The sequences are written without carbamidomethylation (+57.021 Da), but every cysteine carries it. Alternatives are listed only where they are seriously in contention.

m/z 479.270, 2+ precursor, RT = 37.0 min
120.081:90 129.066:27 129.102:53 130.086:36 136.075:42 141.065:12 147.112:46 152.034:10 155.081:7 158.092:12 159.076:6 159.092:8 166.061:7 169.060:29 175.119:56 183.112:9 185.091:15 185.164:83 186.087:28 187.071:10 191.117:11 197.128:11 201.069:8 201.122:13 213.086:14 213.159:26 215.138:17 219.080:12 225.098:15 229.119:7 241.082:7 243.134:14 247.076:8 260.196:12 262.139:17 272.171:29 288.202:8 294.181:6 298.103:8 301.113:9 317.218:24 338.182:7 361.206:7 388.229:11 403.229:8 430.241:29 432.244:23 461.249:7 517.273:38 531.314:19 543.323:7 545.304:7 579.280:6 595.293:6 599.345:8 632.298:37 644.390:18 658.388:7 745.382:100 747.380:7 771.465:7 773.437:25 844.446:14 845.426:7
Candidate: LVLDENVR
Probability correct: 0.99
Modified residues: none
Calculated mass: 956.5291 Da
Intensity explained: 30%
Source protein: Phosphatidylglycerophosphatase and protein-tyrosine phosphatase 1 (Ptpmt1, Q66GT5)
Position in protein: 59-66
Residues whose order the peaks leave open: N6-V7
Peaks accounted for: y1 175.119 | y3 388.229 | y4 517.273 | y5 632.298 | y6 745.382 | y7 844.446 | b2 213.159 | y1-NH3 158.092 | a2 185.164

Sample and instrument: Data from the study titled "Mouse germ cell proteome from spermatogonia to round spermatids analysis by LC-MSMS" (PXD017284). The sample was taken from Mus musculus. Sample details: material: male germ cells; time: round spermatids; fraction: fraction 1. Cleavage enzyme: trypsin. Note that the data were acquired on Q Exactive HF with HCD fragmentation.